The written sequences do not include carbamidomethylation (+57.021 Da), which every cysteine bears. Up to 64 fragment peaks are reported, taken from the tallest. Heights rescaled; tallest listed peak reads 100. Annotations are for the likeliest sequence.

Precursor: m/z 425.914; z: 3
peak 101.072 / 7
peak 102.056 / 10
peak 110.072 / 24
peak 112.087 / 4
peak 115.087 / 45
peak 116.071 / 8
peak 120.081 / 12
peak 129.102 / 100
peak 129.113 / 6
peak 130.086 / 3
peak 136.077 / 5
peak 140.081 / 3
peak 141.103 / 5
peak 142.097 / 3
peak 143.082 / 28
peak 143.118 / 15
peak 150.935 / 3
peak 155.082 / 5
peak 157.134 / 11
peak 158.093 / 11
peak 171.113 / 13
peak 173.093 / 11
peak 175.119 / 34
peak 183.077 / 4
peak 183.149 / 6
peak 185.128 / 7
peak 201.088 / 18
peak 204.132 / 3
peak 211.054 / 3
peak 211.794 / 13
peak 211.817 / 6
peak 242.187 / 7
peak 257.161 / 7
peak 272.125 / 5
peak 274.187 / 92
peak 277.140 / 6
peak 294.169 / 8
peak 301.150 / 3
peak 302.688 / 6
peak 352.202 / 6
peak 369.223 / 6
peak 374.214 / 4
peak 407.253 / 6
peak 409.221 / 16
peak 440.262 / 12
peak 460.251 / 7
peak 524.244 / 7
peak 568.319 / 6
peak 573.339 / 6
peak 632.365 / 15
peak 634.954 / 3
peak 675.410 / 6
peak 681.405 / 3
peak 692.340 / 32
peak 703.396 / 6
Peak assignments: immonium Q = 101.072, immonium H = 110.072, immonium R-NH3 = 112.087, immonium R = 129.113, y1-NH3 = 158.093, y1 = 175.119, b3^2 = 204.132, y2-NH3 = 257.161, y2 = 274.187, b2-NH3 = 277.140, b2 = 294.169, b6^2 = 352.202, b3 = 407.253, y4 = 460.251, y5 = 573.339, b5 = 632.365, a6 = 675.410, b6 = 703.396
Peptide candidates:
1) HRLPQALADVR - 99%
Mods: none
Chemical formula: C55H94N20O15
Monoisotopic mass: 1274.7208 Da
Matched intensity: 36%
Organism: Cupriavidus necator
Observed mass: 1274.720 Da
Order not shown by the fragments: H1-R2, P4-Q5, A8-D9

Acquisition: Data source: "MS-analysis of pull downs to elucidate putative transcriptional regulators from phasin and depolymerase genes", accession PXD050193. The sample was obtained from Cupriavidus necator H16. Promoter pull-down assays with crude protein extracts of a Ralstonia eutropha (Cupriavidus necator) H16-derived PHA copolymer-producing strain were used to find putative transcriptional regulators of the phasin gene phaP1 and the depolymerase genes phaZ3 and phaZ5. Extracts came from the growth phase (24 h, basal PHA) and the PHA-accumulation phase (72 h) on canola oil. Experimental condition: strain: Re2058/pCB113 (derived from H16); material: promoter pull-down eluate from crude protein extract; medium: mineral salts medium with canola oil and urea; treatment: promoter DNA pull-down. Proteolysis was carried out with trypsin. The experiment used Q Exactive HF as its mass spectrometer. Peaks come from MaxQuant's processed lists, in which most multiply charged fragments are given as 1+.